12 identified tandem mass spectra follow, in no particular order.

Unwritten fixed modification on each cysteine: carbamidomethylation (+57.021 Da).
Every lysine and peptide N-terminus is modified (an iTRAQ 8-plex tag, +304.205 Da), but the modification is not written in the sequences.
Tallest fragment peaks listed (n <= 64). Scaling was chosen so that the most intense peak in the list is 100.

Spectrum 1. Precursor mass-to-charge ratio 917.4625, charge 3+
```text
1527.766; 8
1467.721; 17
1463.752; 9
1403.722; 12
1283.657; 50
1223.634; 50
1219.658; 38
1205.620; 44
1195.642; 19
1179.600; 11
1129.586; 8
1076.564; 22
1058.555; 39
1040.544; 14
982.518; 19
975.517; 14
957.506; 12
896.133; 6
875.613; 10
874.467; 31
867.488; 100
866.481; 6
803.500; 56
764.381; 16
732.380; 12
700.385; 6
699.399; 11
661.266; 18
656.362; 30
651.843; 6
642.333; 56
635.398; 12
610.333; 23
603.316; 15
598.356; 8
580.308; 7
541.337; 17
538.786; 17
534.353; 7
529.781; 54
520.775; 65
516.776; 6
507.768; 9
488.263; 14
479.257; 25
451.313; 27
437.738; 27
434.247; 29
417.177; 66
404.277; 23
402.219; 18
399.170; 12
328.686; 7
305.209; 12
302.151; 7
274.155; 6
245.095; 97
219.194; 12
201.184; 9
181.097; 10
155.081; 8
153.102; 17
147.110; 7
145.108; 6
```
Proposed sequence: VHDFATTFPM(ox)PGFDPATM(ox)K
ID confidence: very strong
Mods: oxidation on M10 and oxidation on M18 | Formula: C111[13C]14H188N28[15N]2O35S2 | Share of listed intensity explained: 81% | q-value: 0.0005 | From protein: Serine hydroxymethyltransferase (PTTT1_LOCUS44092, A0A8J9TKJ8) | Residues: 439-457 | Species: Phaeodactylum tricornutum | Residues the ladder does not order: P9-M10, P11-G12, P15-A16
Fragment annotation: 451.313 y1, 598.356 y2, 699.399 y3, 867.488 y5, 434.247 y5 2+, 982.518 y6, 1129.586 y7, 1283.657 y9, 642.333 y9 2+, 764.381 y11 2+, 404.277 b1, 541.337 b2, 656.362 b3, 328.686 b3 2+, 402.219 b4 2+, 874.467 b5, 437.738 b5 2+, 975.517 b6, 488.263 b6 2+, 1076.564 b7, 538.786 b7 2+, 1223.634 b8, 1467.721 b10, 534.353 y2-CH4SO, 635.398 y3-CH4SO, 1219.658 y9-CH4SO, 610.333 y9-CH4SO 2+, 1463.752 y11-CH4SO, 732.380 y11-CH4SO 2+, 957.506 b6-H2O, 479.257 b6-H2O 2+, 1058.555 b7-H2O, 529.781 b7-H2O 2+, 1205.620 b8-H2O, 603.316 b8-H2O 2+, 651.843 b9-H2O 2+, 1403.722 b10-CH4SO, 1195.642 a8, 896.133 precursor-CH4SO 3+, 155.081 PG internal, 245.095 PM(ox) internal, 302.151 PGF internal, 399.170 PM(ox)PG internal, 417.177 PGFD internal, 661.266 PM(ox)PGFD internal, 305.209 intact tag

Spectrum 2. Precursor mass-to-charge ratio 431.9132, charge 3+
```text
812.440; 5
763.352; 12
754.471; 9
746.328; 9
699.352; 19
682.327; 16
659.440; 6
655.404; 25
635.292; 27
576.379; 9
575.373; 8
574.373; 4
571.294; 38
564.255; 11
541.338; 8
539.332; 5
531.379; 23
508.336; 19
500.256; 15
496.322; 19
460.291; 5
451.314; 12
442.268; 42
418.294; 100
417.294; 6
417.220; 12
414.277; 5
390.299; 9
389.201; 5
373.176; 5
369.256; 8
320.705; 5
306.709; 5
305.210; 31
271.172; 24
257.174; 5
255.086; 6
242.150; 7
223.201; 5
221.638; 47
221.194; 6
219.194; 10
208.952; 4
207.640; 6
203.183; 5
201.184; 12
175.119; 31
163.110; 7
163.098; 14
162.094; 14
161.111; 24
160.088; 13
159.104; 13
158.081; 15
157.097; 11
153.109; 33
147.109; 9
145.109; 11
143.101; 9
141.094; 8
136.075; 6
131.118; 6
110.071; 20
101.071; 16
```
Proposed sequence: ILQAM(ox)NQR
ID confidence: very strong
Mods: oxidation on M5 | Formula: C47[13C]7H96N17[15N]O16S | Share of listed intensity explained: 39% | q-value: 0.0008 | From protein: Vesicle transport v-SNARE N-terminal domain-containing protein (PTTT1_LOCUS16438, A0A8J9S445) | Residues: 168-175 | Species: Phaeodactylum tricornutum | Residues the ladder does not order: N6-Q7
Fragment annotation: 175.119 y1, 417.220 y3, 564.255 y4, 635.292 y5, 763.352 y6, 418.294 b1, 531.379 b2, 659.440 b3, 500.256 y4-CH4SO, 571.294 y5-CH4SO, 699.352 y6-CH4SO, 746.328 y6-NH3, 812.440 y7-CH4SO, 390.299 a1, 101.071 immonium Q, 305.210 intact tag

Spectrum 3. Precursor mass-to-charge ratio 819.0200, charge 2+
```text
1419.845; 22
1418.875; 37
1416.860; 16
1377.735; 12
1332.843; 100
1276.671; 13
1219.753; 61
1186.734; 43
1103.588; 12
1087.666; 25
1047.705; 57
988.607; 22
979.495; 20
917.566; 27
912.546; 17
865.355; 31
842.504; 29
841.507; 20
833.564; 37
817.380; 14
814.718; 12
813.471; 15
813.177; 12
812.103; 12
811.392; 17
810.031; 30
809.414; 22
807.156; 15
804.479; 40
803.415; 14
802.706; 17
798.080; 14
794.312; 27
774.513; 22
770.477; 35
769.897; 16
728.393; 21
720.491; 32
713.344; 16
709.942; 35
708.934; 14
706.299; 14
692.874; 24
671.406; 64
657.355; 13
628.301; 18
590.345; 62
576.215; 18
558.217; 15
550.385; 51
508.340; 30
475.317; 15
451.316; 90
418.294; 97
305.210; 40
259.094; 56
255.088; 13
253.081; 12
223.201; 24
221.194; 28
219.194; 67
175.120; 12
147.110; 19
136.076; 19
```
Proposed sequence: IGDTIIAVVK
ID confidence: very strong
Mods: only the fixed ones | Formula: C61[13C]14H133N17[15N]2O20 | Share of listed intensity explained: 36% | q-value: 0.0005 | From protein: Large ribosomal subunit protein uL14c (rpl14, A0T0I9) | Residues: 34-43 | Species: Phaeodactylum tricornutum | Residues the ladder does not order: T4-I5
Fragment annotation: 451.316 y1, 550.385 y2, 720.491 y4, 1047.705 y7, 1219.753 y9, 418.294 b1, 475.317 b2, 590.345 b3, 804.479 b5, 917.566 b6, 988.607 b7, 1087.666 b8, 1186.734 b9, 305.210 intact tag

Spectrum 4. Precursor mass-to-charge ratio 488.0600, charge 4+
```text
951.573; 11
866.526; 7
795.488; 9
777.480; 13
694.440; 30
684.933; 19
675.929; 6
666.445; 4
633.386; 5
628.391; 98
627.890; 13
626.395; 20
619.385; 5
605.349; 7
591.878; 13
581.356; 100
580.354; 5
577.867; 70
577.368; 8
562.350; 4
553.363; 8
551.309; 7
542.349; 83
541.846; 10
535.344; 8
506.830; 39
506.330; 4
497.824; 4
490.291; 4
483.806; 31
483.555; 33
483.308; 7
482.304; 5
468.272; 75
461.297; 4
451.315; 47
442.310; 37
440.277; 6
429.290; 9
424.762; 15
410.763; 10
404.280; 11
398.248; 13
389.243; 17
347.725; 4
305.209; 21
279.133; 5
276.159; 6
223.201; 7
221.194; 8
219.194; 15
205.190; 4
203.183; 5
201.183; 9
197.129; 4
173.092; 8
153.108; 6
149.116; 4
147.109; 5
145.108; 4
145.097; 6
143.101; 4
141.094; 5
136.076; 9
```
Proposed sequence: YLLTAAEKK
ID confidence: very strong
Mods: only the fixed ones | Formula: C69[13C]21H153N20[15N]3O23 | Share of listed intensity explained: 72% | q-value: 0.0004 | From protein: eIF3a PCI domain-containing protein (PTTT1_LOCUS14260, A0A8J9S606) | Residues: 94-102 | Species: Phaeodactylum tricornutum | Residues the ladder does not order: none
Fragment annotation: 451.315 y1, 442.310 y2 2+, 506.830 y3 2+, 542.349 y4 2+, 577.867 y5 2+, 628.391 y6 2+, 684.933 y7 2+, 468.272 b1, 581.356 b2, 694.440 b3, 795.488 b4, 866.526 b5, 497.824 y3-H2O 2+, 619.385 y6-H2O 2+, 675.929 y7-H2O 2+, 777.480 b4-H2O, 440.277 a1, 553.363 a2, 666.445 a3, 483.555 precursor-H2O 4+, 145.097 TA-CO internal, 173.092 TA internal, 562.350 EK internal, 633.386 AEK internal, 136.076 immonium Y, 305.209 intact tag, 483.806 precursor-H2O 4+ 13C

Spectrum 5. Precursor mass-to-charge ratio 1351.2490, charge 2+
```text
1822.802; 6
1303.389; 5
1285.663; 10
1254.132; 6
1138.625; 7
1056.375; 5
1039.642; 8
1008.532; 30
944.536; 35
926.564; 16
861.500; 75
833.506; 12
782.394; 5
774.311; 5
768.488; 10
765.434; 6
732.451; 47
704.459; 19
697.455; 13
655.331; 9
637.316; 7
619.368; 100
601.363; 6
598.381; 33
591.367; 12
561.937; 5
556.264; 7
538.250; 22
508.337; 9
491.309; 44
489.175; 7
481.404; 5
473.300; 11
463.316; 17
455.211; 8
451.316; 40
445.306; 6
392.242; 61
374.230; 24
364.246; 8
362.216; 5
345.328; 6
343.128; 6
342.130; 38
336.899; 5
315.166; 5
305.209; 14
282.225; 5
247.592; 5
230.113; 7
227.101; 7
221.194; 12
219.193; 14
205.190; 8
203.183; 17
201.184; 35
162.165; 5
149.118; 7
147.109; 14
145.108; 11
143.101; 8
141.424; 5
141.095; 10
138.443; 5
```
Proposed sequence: SVQIEM(ox)PEDLTVISAAVFK
ID confidence: very strong
Mods: oxidation on M6 | Formula: C107[13C]14H201N27[15N]2O37S | Share of listed intensity explained: 66% | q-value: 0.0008 | From protein: Acetyl-coa carboxylase (ACC1, B7G7S4) | Residues: 597-615 | Species: Phaeodactylum tricornutum | Residues the ladder does not order: P7-V12, S14-A15
Fragment annotation: 451.316 y1, 598.381 y2, 697.455 y3, 768.488 y4, 926.564 y6, 1039.642 y7, 392.242 b1, 491.309 b2, 619.368 b3, 732.451 b4, 861.500 b5, 1008.532 b6, 473.300 b2-H2O, 601.363 b3-H2O, 944.536 b6-CH4SO, 364.246 a1, 463.316 a2, 591.367 a3, 704.459 a4, 227.101 PE internal, 230.113 SAA internal, 342.130 PED internal, 455.211 PEDL internal, 655.331 PEDLTV internal, 305.209 intact tag

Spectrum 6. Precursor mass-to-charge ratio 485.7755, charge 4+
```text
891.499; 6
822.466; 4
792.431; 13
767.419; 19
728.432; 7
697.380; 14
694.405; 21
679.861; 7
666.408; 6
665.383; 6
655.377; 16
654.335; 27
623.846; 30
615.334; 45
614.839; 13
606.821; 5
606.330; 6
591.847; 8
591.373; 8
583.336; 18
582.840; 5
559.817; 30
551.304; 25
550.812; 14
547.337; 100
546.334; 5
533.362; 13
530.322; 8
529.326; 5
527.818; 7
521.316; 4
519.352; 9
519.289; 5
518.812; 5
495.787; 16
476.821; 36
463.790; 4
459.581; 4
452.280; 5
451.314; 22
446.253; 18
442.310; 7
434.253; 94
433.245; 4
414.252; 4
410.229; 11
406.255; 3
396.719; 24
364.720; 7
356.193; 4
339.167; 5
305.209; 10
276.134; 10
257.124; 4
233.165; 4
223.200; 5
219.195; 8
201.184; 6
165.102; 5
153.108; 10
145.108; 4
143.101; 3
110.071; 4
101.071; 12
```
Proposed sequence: ELFQQVVHGM(ox)K
ID confidence: very strong
Mods: oxidation on M10 | Formula: C73[13C]14H142N22[15N]2O23S | Share of listed intensity explained: 68% | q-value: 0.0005 | From protein: CHORD domain-containing protein (PTTT1_LOCUS38897, A0A8J9TTU7) | Residues: 251-261 | Species: Phaeodactylum tricornutum | Residues the ladder does not order: G9-M10
Fragment annotation: 451.314 y1, 655.377 y3, 792.431 y4, 396.719 y4 2+, 891.499 y5, 446.253 y5 2+, 495.787 y6 2+, 559.817 y7 2+, 623.846 y8 2+, 697.380 y9 2+, 434.253 b1, 547.337 b2, 694.405 b3, 822.466 b4, 591.373 y3-CH4SO, 728.432 y4-CH4SO, 364.720 y4-CH4SO 2+, 414.252 y5-CH4SO 2+, 463.790 y6-CH4SO 2+, 527.818 y7-CH4SO 2+, 551.304 y7-NH3 2+, 591.847 y8-CH4SO 2+, 615.334 y8-NH3 2+, 665.383 y9-CH4SO 2+, 529.326 b2-H2O, 406.255 a1, 666.408 a3, 257.124 QQ internal, 276.134 FQ internal, 356.193 QQV internal, 101.071 immonium Q, 110.071 immonium H, 305.209 intact tag

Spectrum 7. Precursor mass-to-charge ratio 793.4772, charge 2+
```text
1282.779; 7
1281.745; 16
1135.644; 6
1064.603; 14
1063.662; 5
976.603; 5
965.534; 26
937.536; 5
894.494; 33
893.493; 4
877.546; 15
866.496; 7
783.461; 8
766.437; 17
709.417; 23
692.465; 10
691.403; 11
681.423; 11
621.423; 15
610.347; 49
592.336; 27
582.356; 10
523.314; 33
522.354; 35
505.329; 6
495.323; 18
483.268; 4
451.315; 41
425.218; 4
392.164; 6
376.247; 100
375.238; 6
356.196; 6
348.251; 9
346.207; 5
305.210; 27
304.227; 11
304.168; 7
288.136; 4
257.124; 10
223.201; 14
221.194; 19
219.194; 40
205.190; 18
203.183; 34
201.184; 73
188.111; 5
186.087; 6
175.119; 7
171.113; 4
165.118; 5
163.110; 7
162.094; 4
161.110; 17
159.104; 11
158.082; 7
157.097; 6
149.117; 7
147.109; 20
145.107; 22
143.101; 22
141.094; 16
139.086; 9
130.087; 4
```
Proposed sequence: AFSVGQAVAK
ID confidence: very strong
Mods: only the fixed ones | Formula: C58[13C]14H120N18[15N]2O19 | Share of listed intensity explained: 57% | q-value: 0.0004 | From protein: Carbamoyl-phosphate synthase (glutamine-hydrolyzing) (PTTT1_LOCUS19455, A0A8J9TBH4) | Residues: 839-848 | Species: Phaeodactylum tricornutum | Residues the ladder does not order: none
Fragment annotation: 451.315 y1, 522.354 y2, 621.423 y3, 692.465 y4, 877.546 y6, 976.603 y7, 1063.662 y8, 376.247 b1, 523.314 b2, 610.347 b3, 709.417 b4, 766.437 b5, 894.494 b6, 965.534 b7, 1064.603 b8, 1135.644 b9, 505.329 y2-NH3, 592.336 b3-H2O, 691.403 b4-H2O, 348.251 a1, 495.323 a2, 582.356 a3, 681.423 a4, 866.496 a6, 937.536 a7, 157.097 VG internal, 171.113 AV internal, 186.087 GQ internal, 257.124 GQA internal, 305.210 intact tag

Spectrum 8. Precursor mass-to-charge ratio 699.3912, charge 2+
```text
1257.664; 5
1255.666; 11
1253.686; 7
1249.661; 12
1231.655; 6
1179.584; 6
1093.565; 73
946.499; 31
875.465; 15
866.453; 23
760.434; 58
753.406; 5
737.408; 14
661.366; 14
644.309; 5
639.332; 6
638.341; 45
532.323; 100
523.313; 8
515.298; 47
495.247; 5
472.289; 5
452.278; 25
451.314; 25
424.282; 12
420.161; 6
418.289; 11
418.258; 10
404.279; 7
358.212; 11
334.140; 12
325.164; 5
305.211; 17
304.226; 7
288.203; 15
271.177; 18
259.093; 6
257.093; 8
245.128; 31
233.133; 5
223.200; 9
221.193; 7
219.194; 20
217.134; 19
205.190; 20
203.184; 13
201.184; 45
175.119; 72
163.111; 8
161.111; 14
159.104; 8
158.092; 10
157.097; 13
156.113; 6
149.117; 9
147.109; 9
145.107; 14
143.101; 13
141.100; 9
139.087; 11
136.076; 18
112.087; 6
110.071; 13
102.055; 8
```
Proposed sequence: FADVEPFLR
ID confidence: very strong
Mods: only the fixed ones | Formula: C59[13C]7H100N15[15N]O17 | Share of listed intensity explained: 54% | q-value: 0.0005 | From protein: ATP-grasp domain-containing protein (PHATRDRAFT_37283, B7G2N1) | Residues: 718-726 | Species: Phaeodactylum tricornutum | Residues the ladder does not order: P6-F7
Fragment annotation: 175.119 y1, 288.203 y2, 532.323 y4, 661.366 y5, 760.434 y6, 875.465 y7, 946.499 y8, 452.278 b1, 523.313 b2, 638.341 b3, 737.408 b4, 866.453 b5, 158.092 y1-NH3, 271.177 y2-NH3, 515.298 y4-NH3, 424.282 a1, 217.134 PF-CO internal, 245.128 PF internal, 358.212 PFL internal, 102.055 immonium E, 112.087 immonium R-NH3, 305.211 intact tag

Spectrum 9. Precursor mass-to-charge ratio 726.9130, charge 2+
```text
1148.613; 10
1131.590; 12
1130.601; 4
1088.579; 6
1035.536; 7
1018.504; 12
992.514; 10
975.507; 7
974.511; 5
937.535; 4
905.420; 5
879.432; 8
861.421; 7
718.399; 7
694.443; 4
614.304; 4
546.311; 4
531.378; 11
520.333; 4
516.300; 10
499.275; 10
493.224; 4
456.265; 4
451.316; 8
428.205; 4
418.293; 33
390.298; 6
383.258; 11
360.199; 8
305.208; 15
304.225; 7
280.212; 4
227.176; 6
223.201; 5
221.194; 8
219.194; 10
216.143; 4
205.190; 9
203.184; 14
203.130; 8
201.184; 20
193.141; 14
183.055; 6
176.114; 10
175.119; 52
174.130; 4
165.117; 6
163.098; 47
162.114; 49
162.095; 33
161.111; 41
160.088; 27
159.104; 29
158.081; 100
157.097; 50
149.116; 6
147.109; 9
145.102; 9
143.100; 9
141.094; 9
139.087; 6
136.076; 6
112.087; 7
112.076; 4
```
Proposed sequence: ILYQDNARR
ID confidence: very strong
Mods: only the fixed ones | Formula: C56[13C]7H105N20[15N]O18 | Share of listed intensity explained: 21% | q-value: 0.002 | From protein: Chaperonin GroEL, chloroplastic (groEL, A0T0H6) | Residues: 5-13 | Species: Phaeodactylum tricornutum | Residues the ladder does not order: Q4-D5, N6-R8
Fragment annotation: 175.119 y1, 516.300 y4, 1035.536 y8, 418.293 b1, 531.378 b2, 694.443 b3, 937.535 b5, 499.275 y4-NH3, 614.304 y5-NH3, 905.420 y7-NH3, 1018.504 y8-NH3, 390.298 a1, 718.399 precursor-NH3 2+, 112.087 immonium R-NH3, 136.076 immonium Y

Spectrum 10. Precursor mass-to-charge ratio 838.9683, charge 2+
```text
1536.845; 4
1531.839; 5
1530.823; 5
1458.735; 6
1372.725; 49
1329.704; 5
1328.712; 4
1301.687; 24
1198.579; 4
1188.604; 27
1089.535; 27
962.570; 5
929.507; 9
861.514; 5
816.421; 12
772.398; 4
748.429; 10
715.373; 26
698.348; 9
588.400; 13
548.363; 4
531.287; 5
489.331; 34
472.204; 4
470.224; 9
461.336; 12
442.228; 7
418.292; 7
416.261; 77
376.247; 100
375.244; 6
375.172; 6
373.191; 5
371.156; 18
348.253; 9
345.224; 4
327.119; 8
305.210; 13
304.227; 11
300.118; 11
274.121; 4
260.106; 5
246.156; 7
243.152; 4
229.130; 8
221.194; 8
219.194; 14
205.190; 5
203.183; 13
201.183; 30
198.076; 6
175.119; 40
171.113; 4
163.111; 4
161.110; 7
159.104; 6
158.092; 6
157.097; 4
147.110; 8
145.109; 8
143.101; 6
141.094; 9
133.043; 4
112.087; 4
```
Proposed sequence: AIVCLTPSDAVAR
ID confidence: very strong
Mods: only the fixed ones | Formula: C65[13C]7H125N20[15N]O22S | Share of listed intensity explained: 68% | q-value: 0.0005 | From protein: Pyruvate kinase (PK3, Q2TSW8) | Residues: 435-447 | Species: Phaeodactylum tricornutum | Residues the ladder does not order: P7-S8
Fragment annotation: 175.119 y1, 246.156 y2, 345.224 y3, 416.261 y4, 531.287 y5, 715.373 y7, 816.421 y8, 929.507 y9, 1089.535 y10, 1188.604 y11, 1301.687 y12, 376.247 b1, 489.331 b2, 588.400 b3, 748.429 b4, 861.514 b5, 962.570 b6, 158.092 y1-NH3, 229.130 y2-NH3, 698.348 y7-NH3, 348.253 a1, 461.336 a2, 171.113 AV internal, 260.106 VC internal, 274.121 CL internal, 300.118 PSD internal, 371.156 PSDA internal, 373.191 IVC internal, 375.172 CLT internal, 470.224 PSDAV internal, 112.087 immonium R-NH3, 133.043 immonium C(cam), 305.210 intact tag

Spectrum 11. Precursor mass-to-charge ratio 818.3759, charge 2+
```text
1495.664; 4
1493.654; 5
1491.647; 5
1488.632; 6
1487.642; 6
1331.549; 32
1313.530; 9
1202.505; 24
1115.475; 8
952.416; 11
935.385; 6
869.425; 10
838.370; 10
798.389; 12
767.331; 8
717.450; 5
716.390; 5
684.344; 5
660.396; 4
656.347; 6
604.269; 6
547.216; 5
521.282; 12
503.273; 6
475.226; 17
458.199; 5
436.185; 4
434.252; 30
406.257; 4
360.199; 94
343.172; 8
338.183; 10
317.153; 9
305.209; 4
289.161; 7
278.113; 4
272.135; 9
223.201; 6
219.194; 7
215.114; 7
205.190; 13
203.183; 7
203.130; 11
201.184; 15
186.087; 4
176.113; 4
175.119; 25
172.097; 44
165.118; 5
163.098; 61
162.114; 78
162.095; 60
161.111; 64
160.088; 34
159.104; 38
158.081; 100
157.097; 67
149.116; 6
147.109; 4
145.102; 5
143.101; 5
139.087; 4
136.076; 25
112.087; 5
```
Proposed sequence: ESYNAYEDAGGR
ID confidence: very strong
Mods: only the fixed ones | Formula: C62[13C]7H102N19[15N]O26 | Share of listed intensity explained: 33% | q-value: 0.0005 | From protein: Thioredoxin domain-containing protein (PHATRDRAFT_56519, B7G445) | Residues: 677-688 | Species: Phaeodactylum tricornutum | Residues the ladder does not order: none
Fragment annotation: 175.119 y1, 289.161 y3, 360.199 y4, 475.226 y5, 604.269 y6, 767.331 y7, 838.370 y8, 952.416 y9, 1115.475 y10, 1202.505 y11, 434.252 b1, 521.282 b2, 684.344 b3, 798.389 b4, 869.425 b5, 215.114 y2-NH3, 272.135 y3-NH3, 343.172 y4-NH3, 458.199 y5-NH3, 935.385 y9-NH3, 503.273 b2-H2O, 406.257 a1, 656.347 a3, 186.087 AGG internal, 436.185 SYNA internal, 112.087 immonium R-NH3, 136.076 immonium Y

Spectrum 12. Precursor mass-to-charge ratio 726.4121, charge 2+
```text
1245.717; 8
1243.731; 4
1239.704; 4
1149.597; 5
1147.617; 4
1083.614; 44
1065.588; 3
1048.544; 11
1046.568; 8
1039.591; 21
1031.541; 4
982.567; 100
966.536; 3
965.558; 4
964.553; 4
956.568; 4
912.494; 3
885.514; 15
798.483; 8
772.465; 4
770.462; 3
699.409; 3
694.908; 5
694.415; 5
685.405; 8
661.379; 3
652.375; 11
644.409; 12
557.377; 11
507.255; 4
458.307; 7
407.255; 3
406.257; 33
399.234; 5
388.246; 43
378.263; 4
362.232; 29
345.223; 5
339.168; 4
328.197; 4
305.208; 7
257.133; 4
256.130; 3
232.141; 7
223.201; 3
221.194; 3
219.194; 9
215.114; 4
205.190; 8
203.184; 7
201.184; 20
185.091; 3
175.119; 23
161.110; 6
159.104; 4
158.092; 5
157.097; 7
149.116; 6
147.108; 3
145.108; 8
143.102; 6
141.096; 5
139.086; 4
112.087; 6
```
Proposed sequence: TPSAM(ox)SVLLGR
ID confidence: very strong
Mods: oxidation on M5 | Formula: C55[13C]7H110N17[15N]O19S | Share of listed intensity explained: 42% | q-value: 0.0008 | From protein: Uncharacterized protein (PTTT1_LOCUS34324, A0A8J9T9V5) | Residues: 94-104 | Species: Phaeodactylum tricornutum | Residues the ladder does not order: P2-A4
Fragment annotation: 175.119 y1, 232.141 y2, 345.223 y3, 458.307 y4, 557.377 y5, 644.409 y6, 1046.568 y10, 406.257 b1, 661.379 b4, 158.092 y1-NH3, 215.114 y2-NH3, 328.197 y3-NH3, 798.483 y8-CH4SO, 885.514 y9-CH4SO, 982.567 y10-CH4SO, 378.263 a1, 694.415 precursor-CH4SO 2+, 256.130 PSA internal, 112.087 immonium R-NH3

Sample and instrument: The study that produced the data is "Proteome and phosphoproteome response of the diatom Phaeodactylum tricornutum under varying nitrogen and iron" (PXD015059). The sample is from Phaeodactylum tricornutum. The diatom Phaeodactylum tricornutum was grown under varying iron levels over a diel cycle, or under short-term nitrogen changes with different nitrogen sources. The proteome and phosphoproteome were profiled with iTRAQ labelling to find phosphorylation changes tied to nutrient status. Proteolysis: trypsin. The measurements were made on LTQ Orbitrap Velos.